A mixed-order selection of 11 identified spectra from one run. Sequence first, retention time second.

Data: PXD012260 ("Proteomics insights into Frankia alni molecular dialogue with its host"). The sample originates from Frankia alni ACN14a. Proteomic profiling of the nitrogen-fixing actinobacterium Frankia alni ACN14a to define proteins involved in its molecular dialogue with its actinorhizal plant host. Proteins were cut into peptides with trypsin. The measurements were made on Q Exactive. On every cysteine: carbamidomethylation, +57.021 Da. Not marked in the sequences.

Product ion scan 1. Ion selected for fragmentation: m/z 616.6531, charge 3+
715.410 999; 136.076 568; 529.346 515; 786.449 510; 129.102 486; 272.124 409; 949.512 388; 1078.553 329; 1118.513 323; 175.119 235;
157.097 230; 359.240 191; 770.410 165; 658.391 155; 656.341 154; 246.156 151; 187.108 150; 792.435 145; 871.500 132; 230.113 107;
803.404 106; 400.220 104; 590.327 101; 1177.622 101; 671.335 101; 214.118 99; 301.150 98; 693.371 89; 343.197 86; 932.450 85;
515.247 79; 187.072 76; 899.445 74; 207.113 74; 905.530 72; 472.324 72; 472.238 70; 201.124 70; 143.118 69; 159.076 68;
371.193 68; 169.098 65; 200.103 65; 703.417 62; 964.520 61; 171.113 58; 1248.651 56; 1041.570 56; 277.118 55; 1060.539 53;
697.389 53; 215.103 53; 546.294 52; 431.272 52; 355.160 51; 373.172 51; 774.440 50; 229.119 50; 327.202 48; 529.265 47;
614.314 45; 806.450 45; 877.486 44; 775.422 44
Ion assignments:
y1 +R: 175.119
y2 +A: 246.156
y3 +L: 359.240
y4 +L: 472.324
y5 +G: 529.346
y6 +E: 658.391
y7 +G: 715.410
y8 +A: 786.449
y9 +Y: 949.512
y10 +E: 1078.553
y11 +V: 1177.622
y12 +A: 1248.651
b2 +GV: 157.097
b3 +D: 272.124
b4 +V: 371.193
b5 +T: 472.238
b6 +G: 529.265
b8 +AA: 671.335
b9 +V: 770.410
b10 +E: 899.445
y10-H2O: 1060.539
a2: 129.102
a4: 343.197
int(AV-CO): 143.118
int(TG): 159.076
int(AV): 171.113
int(GE): 187.072
int(VD-CO): 187.108
int(GAA): 200.103
int(VT): 201.124
int(VD): 215.103
int(VE): 229.119
int(TGA): 230.113
int(TGAA): 301.150
int(DVTG): 373.172
immonium Y: 136.076
Hits: {"GVDVTGAAVEYAGEGLLAR": "99%"}
Further peaks fit a co-eluting peptide: RTGLLDNLSALFDAGRK, 3+, precursor 616.34. Ions: y4 431.272, y6 693.371, y7 806.450, y8 877.486, y9 964.520, b10 1041.570
Eluted at 55.0 min

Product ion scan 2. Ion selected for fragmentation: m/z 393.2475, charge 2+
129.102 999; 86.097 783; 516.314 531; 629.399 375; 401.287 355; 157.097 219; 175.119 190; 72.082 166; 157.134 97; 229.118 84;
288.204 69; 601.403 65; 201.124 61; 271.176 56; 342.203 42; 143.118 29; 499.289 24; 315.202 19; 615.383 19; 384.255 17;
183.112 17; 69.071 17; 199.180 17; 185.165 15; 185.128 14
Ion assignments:
y1 +R: 175.119
y2 +I: 288.204
y3 +L: 401.287
y4 +D: 516.314
y5 +I: 629.399
y5++: 315.202
b2 +GV: 157.097
y2-NH3: 271.176
y4-NH3: 499.289
a2: 129.102
int(ID-CO): 201.124
int(ID): 229.118
int(IDL): 342.203
immonium V: 72.082
immonium L/I: 86.097
Hits: {"GVIDLIR": "99%"}
Eluted at 48.2 min

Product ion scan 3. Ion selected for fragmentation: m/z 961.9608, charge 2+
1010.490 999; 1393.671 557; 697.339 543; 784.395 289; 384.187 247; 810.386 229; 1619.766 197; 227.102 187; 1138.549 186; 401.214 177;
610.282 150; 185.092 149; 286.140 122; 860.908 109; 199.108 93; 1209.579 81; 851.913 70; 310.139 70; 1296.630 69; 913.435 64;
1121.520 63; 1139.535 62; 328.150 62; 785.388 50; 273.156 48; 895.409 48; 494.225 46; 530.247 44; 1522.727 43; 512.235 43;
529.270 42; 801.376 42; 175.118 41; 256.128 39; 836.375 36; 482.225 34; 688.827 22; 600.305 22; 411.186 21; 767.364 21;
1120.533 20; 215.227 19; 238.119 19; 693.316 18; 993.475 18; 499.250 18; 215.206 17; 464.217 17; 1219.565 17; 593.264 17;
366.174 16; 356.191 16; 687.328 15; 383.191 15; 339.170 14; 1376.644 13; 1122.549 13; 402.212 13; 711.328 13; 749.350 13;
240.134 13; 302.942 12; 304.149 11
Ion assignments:
y1 +R: 175.118
y3 +PE: 401.214
y4 +Q: 529.270
y5 +A: 600.305
y7 +PS: 784.395
y10 +QPE: 1138.549
y11 +A: 1209.579
y12 +S: 1296.630
y13 +P: 1393.671
y13++: 697.339
y15++ +PE: 810.386
y16++ +T: 860.908
b3 +TTT: 304.149
b5 +PE: 530.247
b9: 913.435
b10 +P: 1010.490
b11 +E: 1139.535
b15: 1522.727
b16 +P: 1619.766
y3-NH3: 384.187
y9-NH3: 993.475
y10-H2O: 1120.533
y13-NH3++: 688.827
y15-H2O++: 801.376
y16-H2O++: 851.913
b2-H2O: 185.092
b3-H2O: 286.140
b4-H2O: 383.191
b5-H2O: 512.235
b8-H2O: 767.364
b9-H2O: 895.409
b11-H2O: 1121.520
b12-NH3: 1219.565
b14-H2O: 1376.644
int(TP): 199.108
int(PE): 227.102
int(PSA-H2O): 238.119
int(PSA): 256.128
int(TPE-H2O): 310.139
int(TPE): 328.150
int(PEPS): 411.186
int(PEPSA): 482.225
int(PEPSAQ): 610.282
Hits: {"TTTPEPSAQPEPSAQPER": "99%"}
Eluted at 22.6 min

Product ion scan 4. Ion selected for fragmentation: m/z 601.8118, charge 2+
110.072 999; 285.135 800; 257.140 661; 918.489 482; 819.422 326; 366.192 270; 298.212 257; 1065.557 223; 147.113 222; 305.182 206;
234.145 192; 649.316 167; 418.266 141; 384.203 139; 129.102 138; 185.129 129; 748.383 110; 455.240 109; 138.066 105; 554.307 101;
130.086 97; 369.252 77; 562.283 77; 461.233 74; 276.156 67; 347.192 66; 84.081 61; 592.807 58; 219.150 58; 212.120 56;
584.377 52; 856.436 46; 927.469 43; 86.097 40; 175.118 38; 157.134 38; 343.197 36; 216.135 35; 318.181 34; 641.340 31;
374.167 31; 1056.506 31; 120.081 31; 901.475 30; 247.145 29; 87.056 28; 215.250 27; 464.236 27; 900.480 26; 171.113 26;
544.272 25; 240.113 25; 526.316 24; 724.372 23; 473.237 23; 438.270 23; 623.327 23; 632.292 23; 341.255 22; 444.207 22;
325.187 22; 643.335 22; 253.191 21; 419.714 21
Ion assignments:
y1 +K: 147.113
y2 +E: 276.156
y3 +A: 347.192
y4 +N: 461.233
y5 +T: 562.283
y6 +S: 649.316
y7 +V: 748.383
y8 +A: 819.422
y9 +V: 918.489
y10 +F: 1065.557
b2 +HF: 285.135
b3 +V: 384.203
b4 +A: 455.240
b5 +V: 554.307
b6 +S: 641.340
b8 +TN: 856.436
b9 +A: 927.469
b9++: 464.236
b10 +E: 1056.506
y1-H2O: 129.102
y1-NH3: 130.086
y4-NH3: 444.207
y5-H2O: 544.272
y6-NH3: 632.292
y9-H2O: 900.480
b3-H2O: 366.192
b6-H2O: 623.327
b7-H2O: 724.372
b8-H2O++: 419.714
a2: 257.140
a5: 526.316
precursor-H2O++: 592.807
int(VA): 171.113
int(FV-CO): 219.150
int(FV): 247.145
int(FVA): 318.181
int(STNA): 374.167
immonium K-NH3: 84.081
immonium N: 87.056
immonium H: 110.072
immonium F: 120.081
Hits: {"HFVAVSTNAEK": "99%"}
Eluted at 18.1 min

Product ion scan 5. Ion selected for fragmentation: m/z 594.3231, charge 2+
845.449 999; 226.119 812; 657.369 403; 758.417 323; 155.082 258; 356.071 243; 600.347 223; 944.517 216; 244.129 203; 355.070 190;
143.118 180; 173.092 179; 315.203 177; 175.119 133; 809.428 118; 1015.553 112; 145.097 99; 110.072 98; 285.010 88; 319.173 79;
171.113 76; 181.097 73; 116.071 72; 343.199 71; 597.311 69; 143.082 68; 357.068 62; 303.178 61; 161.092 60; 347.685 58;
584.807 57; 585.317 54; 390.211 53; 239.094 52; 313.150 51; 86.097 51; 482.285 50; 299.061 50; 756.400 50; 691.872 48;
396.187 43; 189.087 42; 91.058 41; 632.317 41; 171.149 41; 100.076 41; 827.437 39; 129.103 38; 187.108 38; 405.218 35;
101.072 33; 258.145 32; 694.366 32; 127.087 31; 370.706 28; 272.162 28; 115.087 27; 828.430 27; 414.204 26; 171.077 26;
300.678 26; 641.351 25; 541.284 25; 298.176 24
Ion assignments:
y1 +R: 175.119
y3 +GS: 319.173
y4 +A: 390.211
y6 +PL: 600.347
y6++: 300.678
y7 +G: 657.369
y8 +T: 758.417
y9 +S: 845.449
y10 +V: 944.517
y11 +A: 1015.553
b2 +AT: 173.092
b3 +A: 244.129
b4 +V: 343.199
y8-H2O++: 370.706
y9-H2O: 827.437
y9-NH3: 828.430
b2-H2O: 155.082
b3-H2O: 226.119
a2: 145.097
a4: 315.203
precursor-H2O++: 585.317
int(AV-CO): 143.118
int(ST-CO): 161.092
int(ST-H2O): 171.077
int(AV): 171.113
int(VS): 187.108
int(ST): 189.087
int(AVS): 258.145
int(TAV): 272.162
immonium L/I: 86.097
Hits: {"ATAVSTGPLAGSR": "99%"}
Eluted at 25.9 min

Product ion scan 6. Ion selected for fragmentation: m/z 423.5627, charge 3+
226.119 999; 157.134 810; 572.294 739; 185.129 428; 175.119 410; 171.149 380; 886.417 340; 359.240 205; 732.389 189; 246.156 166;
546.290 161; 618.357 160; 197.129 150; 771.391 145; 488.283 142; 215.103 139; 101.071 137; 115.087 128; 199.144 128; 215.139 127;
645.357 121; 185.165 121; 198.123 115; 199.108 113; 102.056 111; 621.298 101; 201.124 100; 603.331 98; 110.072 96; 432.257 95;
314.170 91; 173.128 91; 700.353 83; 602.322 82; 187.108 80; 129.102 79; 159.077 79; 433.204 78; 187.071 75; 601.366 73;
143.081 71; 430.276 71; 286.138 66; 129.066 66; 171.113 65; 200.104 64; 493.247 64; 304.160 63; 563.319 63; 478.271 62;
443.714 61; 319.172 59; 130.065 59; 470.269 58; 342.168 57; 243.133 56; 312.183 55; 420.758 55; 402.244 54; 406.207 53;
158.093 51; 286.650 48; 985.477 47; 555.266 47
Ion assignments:
y1 +R: 175.119
y4 +PYH: 572.294
y4++: 286.650
y5 +Q: 700.353
y6 +A: 771.391
y7 +D: 886.417
y7++: 443.714
y8 +V: 985.477
y8++: 493.247
b2 +AL: 185.129
y1-NH3: 158.093
y4-NH3: 555.266
y5-NH3++: 342.168
a2: 157.134
int(VDA): 286.138
int(VVD): 314.170
immonium Q: 101.071
immonium H: 110.072
Hits: {"ALVVDAQPYHR": "99%"}
Eluted at 27.8 min

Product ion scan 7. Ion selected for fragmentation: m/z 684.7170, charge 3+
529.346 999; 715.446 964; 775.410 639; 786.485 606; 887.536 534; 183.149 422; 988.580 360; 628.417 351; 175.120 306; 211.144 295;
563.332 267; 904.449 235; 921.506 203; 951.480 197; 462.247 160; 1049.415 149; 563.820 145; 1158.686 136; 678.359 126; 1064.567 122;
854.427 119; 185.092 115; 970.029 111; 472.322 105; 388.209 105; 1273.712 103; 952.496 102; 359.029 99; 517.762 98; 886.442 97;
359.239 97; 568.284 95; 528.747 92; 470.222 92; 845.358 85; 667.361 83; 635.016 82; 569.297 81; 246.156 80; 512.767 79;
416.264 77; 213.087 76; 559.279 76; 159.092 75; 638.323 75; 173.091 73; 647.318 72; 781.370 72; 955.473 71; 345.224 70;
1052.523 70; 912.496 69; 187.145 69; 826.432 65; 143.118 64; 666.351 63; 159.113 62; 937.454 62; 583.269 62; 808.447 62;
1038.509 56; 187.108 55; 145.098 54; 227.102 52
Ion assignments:
y1 +R: 175.120
y2 +A: 246.156
y3 +L: 359.239
y4 +L: 472.322
y5 +G: 529.346
y6 +V: 628.417
y7 +S: 715.446
y8 +A: 786.485
y9 +T: 887.536
y10 +T: 988.580
y12 +GL: 1158.686
y13 +D: 1273.712
y16++ +KDV: 808.447
y18++ +PE: 921.506
y19++ +P: 970.029
b2 +IP: 211.144
b9: 951.480
b10 +L: 1064.567
y18-H2O++: 912.496
a2: 183.149
int(TA-CO): 145.098
int(SV-CO): 159.113
int(TA): 173.091
int(SV): 187.108
int(PE): 227.102
int(PEKD): 470.222
int(PEKDV): 569.297
int(PPEKDV): 666.351
Hits: {"IPPEKDVDGLTTASVGLLAR": "99%"}
Further peaks fit a co-eluting peptide: GTTHWFDM[Oxidation]GVEPDFAAVR, 3+, precursor 684.65. Ions: y3 345.224, y4 416.264, y5 563.332, y6 678.359, y7 775.410, b7 845.358, y8 904.449, b9 1049.415
Eluted at 51.4 min

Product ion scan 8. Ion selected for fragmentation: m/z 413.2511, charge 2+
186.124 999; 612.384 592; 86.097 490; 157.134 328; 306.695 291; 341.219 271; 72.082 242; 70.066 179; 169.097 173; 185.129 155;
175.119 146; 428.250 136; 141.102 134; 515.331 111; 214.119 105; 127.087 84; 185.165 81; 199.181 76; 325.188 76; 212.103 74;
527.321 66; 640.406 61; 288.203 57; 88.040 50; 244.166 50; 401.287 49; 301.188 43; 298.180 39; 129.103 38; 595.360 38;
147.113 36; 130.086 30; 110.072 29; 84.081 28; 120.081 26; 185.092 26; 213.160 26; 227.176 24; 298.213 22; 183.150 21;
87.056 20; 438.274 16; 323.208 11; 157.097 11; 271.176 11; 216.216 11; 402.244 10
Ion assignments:
y1 +R: 175.119
y2 +I: 288.203
y3 +L: 401.287
y4 +N: 515.331
y5 +P: 612.384
y5++: 306.695
b2 +NV: 214.119
y2-NH3: 271.176
y5-NH3: 595.360
y5-NH3++: 298.180
a1: 87.056
a2: 186.124
int(LI-CO): 199.181
int(PN): 212.103
int(LI): 227.176
int(PNL): 325.188
int(PNLI): 438.274
immonium P: 70.066
immonium V: 72.082
immonium L/I: 86.097
Hits: {"NVPNLIR": "99%"}
Further peaks fit a co-eluting peptide: ALIVSPPK, 2+, precursor 412.77. Ions: y1 147.113, b2 185.129, y2 244.166, b3 298.213, y3 341.219, y4 428.250, y5 527.321, y6 640.406
Eluted at 32.8 min

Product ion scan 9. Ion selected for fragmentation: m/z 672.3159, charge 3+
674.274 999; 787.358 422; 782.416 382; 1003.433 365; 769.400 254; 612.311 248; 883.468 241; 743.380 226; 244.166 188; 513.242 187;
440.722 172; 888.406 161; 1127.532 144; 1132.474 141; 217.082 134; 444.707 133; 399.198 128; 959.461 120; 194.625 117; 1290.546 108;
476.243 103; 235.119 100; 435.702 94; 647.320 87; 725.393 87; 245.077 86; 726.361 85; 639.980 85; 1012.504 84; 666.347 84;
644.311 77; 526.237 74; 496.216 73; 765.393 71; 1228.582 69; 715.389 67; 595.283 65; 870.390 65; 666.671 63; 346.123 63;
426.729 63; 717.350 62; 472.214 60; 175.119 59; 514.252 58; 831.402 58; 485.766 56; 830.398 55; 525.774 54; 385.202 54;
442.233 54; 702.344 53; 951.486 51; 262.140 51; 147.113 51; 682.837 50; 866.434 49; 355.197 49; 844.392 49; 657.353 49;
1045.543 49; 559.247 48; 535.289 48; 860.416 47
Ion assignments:
y1 +K: 147.113
y2 +D: 262.140
y3 +H: 399.198
y4 +N: 513.242
y5 +V: 612.311
y6 +I: 725.393
y7 +G: 782.416
y8 +T: 883.468
y8++: 442.233
y9 +E: 1012.504
y10 +D: 1127.532
y11 +T: 1228.582
b4: 472.214
b5 +S: 559.247
b6 +D: 674.274
b7 +I: 787.358
b8 +T: 888.406
b8++: 444.707
b9 +D: 1003.433
b10 +E: 1132.474
b12 +TG: 1290.546
y4-NH3: 496.216
y5-NH3: 595.283
y7-NH3: 765.393
y8-NH3: 866.434
b8-H2O: 870.390
b8-H2O++: 435.702
a8: 860.416
int(ES): 217.082
int(DE): 245.077
int(EES): 346.123
Hits: {"RGEESDITDETGIVNHDK": "99%"}
Eluted at 25.5 min

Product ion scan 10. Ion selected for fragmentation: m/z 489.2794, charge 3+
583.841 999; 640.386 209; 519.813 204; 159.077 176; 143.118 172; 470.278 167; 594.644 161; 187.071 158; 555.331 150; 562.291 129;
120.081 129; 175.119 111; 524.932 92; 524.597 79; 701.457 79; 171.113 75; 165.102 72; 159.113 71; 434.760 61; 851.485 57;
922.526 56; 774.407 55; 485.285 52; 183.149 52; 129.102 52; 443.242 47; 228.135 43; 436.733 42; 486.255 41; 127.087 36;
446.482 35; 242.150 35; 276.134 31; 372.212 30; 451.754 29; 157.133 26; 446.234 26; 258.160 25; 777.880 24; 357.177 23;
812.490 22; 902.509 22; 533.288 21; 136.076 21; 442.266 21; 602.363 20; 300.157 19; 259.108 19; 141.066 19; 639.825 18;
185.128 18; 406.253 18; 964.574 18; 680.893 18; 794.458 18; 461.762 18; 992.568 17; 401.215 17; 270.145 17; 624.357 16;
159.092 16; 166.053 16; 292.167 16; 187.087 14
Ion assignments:
y1 +R: 175.119
y5: 485.285
y8++ +GIR: 406.253
y9++ +G: 434.760
y10++ +A: 470.278
y11++ +V: 519.813
y12++ +A: 555.331
y13++ +G: 583.841
y14++ +L: 640.386
b2 +DA: 187.071
b3 +L: 300.157
b4 +G: 357.177
y6-NH3: 624.357
y8-NH3: 794.458
y9-NH3: 851.485
y10-NH3: 922.526
y10-NH3++: 461.762
a2: 159.077
int(LG-CO): 143.118
int(AL-CO): 157.133
int(LG): 171.113
int(AL): 185.128
int(GAV): 228.135
int(ALG): 242.150
Hits: {"DALGAVAGGIRPAAAR": "99%"}
Eluted at 37.8 min

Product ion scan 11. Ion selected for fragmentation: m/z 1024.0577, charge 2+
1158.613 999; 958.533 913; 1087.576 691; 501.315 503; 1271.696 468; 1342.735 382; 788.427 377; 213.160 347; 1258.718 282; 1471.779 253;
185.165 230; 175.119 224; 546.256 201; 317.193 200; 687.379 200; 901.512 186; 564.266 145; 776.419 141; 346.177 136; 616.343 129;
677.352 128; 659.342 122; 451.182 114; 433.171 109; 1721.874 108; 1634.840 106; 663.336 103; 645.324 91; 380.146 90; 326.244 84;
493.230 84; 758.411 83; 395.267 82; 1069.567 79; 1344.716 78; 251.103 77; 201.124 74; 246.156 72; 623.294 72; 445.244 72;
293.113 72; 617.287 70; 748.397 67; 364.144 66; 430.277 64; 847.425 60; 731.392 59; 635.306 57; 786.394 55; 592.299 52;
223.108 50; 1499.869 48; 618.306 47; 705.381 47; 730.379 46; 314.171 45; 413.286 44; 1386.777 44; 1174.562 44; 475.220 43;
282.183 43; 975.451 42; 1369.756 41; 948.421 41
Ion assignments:
y1 +R: 175.119
y2 +A: 246.156
y3 +A: 317.193
y4 +I: 430.277
y5 +A: 501.315
y6 +D: 616.343
y7 +A: 687.379
y8 +T: 788.427
y9 +L: 901.512
y10 +G: 958.533
y11 +E: 1087.576
y12 +A: 1158.613
y13 +L: 1271.696
y14 +A: 1342.735
y15 +E: 1471.779
y16 +Y: 1634.840
y17 +S: 1721.874
b2 +LV: 213.160
b3 +L: 326.244
b6 +SYE: 705.381
b7 +A: 776.419
y11-H2O: 1069.567
b4-H2O: 395.267
b7-H2O: 758.411
a2: 185.165
int(LS): 201.124
int(SY-CO): 223.108
int(SY): 251.103
int(YE): 293.113
int(EAL): 314.171
int(SYE): 380.146
int(SYEA): 451.182
int(LSYE): 493.230
Hits: {"LVLSYEALAEGLTADAIAAR": "99%"}
Eluted at 60.0 min